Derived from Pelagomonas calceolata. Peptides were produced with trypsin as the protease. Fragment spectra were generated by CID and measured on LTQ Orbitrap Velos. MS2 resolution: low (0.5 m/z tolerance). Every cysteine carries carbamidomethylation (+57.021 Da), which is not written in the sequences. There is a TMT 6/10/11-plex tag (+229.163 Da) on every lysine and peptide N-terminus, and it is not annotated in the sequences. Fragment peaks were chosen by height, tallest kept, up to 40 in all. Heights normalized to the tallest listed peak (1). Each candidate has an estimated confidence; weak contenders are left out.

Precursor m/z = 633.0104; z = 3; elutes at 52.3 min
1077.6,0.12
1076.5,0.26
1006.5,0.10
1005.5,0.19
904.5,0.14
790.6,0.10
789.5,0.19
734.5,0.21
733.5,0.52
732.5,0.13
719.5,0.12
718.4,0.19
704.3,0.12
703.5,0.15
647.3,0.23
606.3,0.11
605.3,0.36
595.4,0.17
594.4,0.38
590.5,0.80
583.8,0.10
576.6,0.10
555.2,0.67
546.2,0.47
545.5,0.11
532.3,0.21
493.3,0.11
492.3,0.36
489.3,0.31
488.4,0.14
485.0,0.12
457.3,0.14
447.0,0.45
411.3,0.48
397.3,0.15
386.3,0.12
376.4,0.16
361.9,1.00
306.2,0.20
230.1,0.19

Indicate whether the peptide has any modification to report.
None to report.

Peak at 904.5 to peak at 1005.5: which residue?
Gap: 101.0 | Match: threonine (T) | Residue mass: 101.0

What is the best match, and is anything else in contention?
GLGHQVATDALLGMER
Match probability: 0.99

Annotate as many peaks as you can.
361.9 -> b5^2, 411.3 -> b6^2, 447.0 -> b7^2, 457.3 -> b3, 488.4 -> b8-18^2, 492.3 -> y4, 493.3 -> y4 iso1, 555.2 -> b9^2, 590.5 -> b10^2, 594.4 -> b4, 595.4 -> b4 iso1, 605.3 -> y5, 606.3 -> y5 iso1, 647.3 -> b11^2, 703.5 -> b12^2, 718.4 -> y6, 719.5 -> y6 iso1, 789.5 -> y7, 790.6 -> y7 iso1, 904.5 -> y8, 1005.5 -> y9, 1006.5 -> y9 iso1, 1076.5 -> y10, 1077.6 -> y10 iso1

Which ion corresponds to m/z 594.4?
The identity of the m/z 594.4 peak is b4: the first 4 residues (GLGH), charge 1+.